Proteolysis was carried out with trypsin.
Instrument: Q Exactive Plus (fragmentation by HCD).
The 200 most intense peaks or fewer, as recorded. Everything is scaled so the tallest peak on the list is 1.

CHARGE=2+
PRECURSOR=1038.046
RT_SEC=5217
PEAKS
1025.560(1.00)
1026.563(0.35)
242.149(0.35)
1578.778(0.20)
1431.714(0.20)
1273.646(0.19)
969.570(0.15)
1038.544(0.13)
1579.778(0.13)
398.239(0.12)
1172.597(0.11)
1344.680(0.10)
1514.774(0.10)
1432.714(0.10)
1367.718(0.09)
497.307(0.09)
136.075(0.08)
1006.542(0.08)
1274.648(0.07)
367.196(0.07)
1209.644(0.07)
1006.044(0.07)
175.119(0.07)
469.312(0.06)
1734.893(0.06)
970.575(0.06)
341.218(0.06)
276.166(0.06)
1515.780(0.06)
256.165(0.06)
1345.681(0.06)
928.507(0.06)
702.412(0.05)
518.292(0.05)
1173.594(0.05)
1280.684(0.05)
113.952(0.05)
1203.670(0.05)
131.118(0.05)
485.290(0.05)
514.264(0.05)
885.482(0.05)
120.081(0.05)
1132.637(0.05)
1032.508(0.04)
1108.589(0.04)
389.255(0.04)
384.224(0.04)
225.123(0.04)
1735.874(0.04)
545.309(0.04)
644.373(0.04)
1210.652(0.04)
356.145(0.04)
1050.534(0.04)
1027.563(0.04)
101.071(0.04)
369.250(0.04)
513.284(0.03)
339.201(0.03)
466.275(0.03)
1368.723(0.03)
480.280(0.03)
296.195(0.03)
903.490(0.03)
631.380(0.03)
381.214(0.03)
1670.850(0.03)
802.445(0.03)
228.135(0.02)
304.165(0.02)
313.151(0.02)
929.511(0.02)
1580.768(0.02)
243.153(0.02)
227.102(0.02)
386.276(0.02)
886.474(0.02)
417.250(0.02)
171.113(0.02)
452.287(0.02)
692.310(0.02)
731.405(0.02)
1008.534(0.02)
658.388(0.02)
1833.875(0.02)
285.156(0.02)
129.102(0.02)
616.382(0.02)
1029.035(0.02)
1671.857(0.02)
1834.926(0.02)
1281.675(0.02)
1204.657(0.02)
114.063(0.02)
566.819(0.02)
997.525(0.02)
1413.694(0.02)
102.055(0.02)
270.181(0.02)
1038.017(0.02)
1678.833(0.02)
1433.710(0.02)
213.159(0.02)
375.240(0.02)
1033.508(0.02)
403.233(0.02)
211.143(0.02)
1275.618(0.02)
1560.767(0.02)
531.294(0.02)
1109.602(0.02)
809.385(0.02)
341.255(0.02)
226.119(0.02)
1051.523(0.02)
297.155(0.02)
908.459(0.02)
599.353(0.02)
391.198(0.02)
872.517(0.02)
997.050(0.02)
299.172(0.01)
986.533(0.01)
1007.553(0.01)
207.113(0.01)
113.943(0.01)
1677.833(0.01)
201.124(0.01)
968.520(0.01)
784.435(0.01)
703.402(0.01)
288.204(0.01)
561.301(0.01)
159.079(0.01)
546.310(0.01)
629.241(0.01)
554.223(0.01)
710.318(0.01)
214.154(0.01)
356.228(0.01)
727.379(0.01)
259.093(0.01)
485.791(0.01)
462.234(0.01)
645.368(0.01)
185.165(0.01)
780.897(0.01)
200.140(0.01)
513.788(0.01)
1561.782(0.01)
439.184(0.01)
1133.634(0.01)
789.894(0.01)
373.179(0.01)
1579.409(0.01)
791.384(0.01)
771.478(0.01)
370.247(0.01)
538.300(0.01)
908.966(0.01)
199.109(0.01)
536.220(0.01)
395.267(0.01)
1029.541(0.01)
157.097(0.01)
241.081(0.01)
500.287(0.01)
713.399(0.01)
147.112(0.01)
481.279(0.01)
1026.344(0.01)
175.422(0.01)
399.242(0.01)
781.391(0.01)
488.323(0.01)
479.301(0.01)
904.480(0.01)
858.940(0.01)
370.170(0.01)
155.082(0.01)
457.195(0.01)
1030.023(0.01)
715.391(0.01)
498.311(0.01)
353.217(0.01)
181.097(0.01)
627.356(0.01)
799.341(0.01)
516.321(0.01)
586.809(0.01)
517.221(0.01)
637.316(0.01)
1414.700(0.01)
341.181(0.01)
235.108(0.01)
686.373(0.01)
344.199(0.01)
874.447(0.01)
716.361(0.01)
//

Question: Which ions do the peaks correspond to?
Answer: y1 +R (175.119), y2 +T (276.166), y4 +EI (518.292), y5 +L (631.380), y6 +A (702.412), y8 +PE (928.507), y9 +P (1025.560), y9(2+) (513.284), y10 +M(+15.99) (1172.597), y11 +T (1273.646), y12 +A (1344.680), y13 +S (1431.714), y13(2+) (716.361), y14 +F (1578.778), y14(2+) (789.894), b2 +LQ (242.149), b3 +V (341.218), b4 +G (398.239), b5 +V (497.307), b6 +F (644.373), b7 +S (731.405), b8 +A (802.445), b9 +T (903.490), b10 +M(+15.99) (1050.534), y4-H2O (500.287), y9-NH3 (1008.534), y11-CH4SO (1209.644), y12-CH4SO (1280.684), y13-CH4SO (1367.718), y13-H2O (1413.694), y14-CH4SO (1514.774), y14-H2O (1560.767), y16-H2O(2+) (858.940), y17-H2O(2+) (908.459), b2-NH3 (225.123), b4-NH3 (381.214), b5-H2O (479.301), b5-NH3 (480.280), b7-H2O (713.399), b8-H2O (784.435), b9-H2O (885.482), b10-CH4SO (986.533), b10-H2O (1032.508), a2 (214.154), a4 (370.247), a5 (469.312), a6 (616.382), precursor-CH4SO(2+) (1006.044), precursor-H2O(2+) (1029.035), int. VG-CO (129.102), int. VG (157.097), int. PE-CO (199.109), int. QV-CO (200.140), int. FS-CO (207.113), int. PE (227.102), int. QV (228.135), int. FS (235.108), int. VGV (256.165), int. QVG (285.156), int. GVF (304.165), int. QVGV (384.224), int. GVFS (391.198), int. VGVF (403.233), int. PPEALE (637.316), imm. Q (101.071), imm. E (102.055), imm. F (120.081), b2+i (243.153), b4+i (399.242), b5-NH3+i (481.279), b5+i (498.311), y9(2+)+i (513.788), y17-H2O(2+)+i (908.966), y8+i (929.511), precursor-CH4SO(2+)+i (1006.542), y9+i (1026.563), y9+2i (1027.563), precursor-H2O(2+)+i (1029.541), b10-H2O+i (1033.508), y10+i (1173.594), y11-CH4SO+i (1210.652), y11+i (1274.648), y12+i (1345.681), y13-CH4SO+i (1368.723), y13-H2O+i (1414.700), y13+i (1432.714), y13+2i (1433.710), y14-CH4SO+i (1515.780), y14-H2O+i (1561.782), y14+i (1579.778), y14+2i (1580.768)

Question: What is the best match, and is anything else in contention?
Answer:
1) LQVGVFSATM(+15.99)PPEALEITR [confident, 99%]

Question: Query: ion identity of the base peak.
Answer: The m/z 1025.560 peak is y9, meaning the last 9 residues (PPEALEITR), charge 1+.